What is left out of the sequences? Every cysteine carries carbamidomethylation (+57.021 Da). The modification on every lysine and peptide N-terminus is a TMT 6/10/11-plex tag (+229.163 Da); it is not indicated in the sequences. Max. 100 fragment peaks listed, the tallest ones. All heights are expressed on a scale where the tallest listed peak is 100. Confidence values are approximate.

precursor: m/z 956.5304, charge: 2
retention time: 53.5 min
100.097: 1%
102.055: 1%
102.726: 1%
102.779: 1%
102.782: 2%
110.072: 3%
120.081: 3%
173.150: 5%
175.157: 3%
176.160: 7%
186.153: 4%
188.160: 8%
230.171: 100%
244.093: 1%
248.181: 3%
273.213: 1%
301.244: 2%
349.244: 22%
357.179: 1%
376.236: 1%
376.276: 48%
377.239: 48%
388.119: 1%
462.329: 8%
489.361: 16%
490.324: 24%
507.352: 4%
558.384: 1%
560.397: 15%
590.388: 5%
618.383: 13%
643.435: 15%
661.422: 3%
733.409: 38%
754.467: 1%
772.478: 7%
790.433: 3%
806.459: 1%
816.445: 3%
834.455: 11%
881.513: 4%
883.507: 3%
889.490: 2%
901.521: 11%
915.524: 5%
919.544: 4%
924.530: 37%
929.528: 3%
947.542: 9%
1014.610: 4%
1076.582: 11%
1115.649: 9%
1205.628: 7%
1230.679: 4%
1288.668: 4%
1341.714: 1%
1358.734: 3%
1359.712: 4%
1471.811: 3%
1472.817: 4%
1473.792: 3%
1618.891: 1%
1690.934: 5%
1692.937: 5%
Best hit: FLQDTIEEM[+15.9949]ALK
How sure: firm
Modified residues: oxidation on M9
Formula: C80[13C]8H144N16[15N]2O26S
Mass error: +1.8 ppm
Bonds covered: 11 of 11
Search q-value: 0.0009
Protein match: Mitochondrial proton/calcium exchanger protein (Letm1, Q9Z2I0)
Organism: Mus musculus
Precursor neutral mass: 1911.046 Da
What each peak is: [(376.276, "y1 +K"), (489.361, "y2 +L"), (560.397, "y3 +A"), (377.239, "b1 +F"), (490.324, "b2 +L"), (618.383, "b3 +Q"), (733.409, "b4 +D"), (834.455, "b5 +T"), (947.542, "b6 +I"), (1076.582, "b7 +E"), (1205.628, "b8 +E"), (643.435, "y4-CH4SO"), (772.478, "y5-CH4SO"), (901.521, "y6-CH4SO"), (1014.610, "y7-CH4SO"), (1115.649, "y8-CH4SO"), (1230.679, "y9-CH4SO"), (1358.734, "y10-CH4SO"), (816.445, "b5-H2O"), (929.528, "b6-H2O"), (1288.668, "b9-CH4SO"), (349.244, "a1"), (462.329, "a2"), (590.388, "a3"), (806.459, "a5"), (919.544, "a6"), (924.530, "precursor-CH4SO++"), (244.093, "int. QD"), (357.179, "int. LQD"), (102.055, "imm E"), (120.081, "imm F"), (230.171, "tag ion")]

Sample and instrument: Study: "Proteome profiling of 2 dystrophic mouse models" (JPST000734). The sample analysed here came from Mus musculus. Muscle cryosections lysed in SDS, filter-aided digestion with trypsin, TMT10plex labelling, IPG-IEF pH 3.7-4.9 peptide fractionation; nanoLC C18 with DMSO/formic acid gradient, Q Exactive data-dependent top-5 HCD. Conditions of this sample: strain: C57BL/6 background; material: tibialis anterior muscle; health: mixed: healthy and Duchenne muscular dystrophy models; time: 80 weeks of age; multiplexed genotypes: wild type, mdx, mdx52 (3 mice each); fraction: IEF fraction 28. Protease: trypsin. Data were collected with HCD fragmentation on Q Exactive.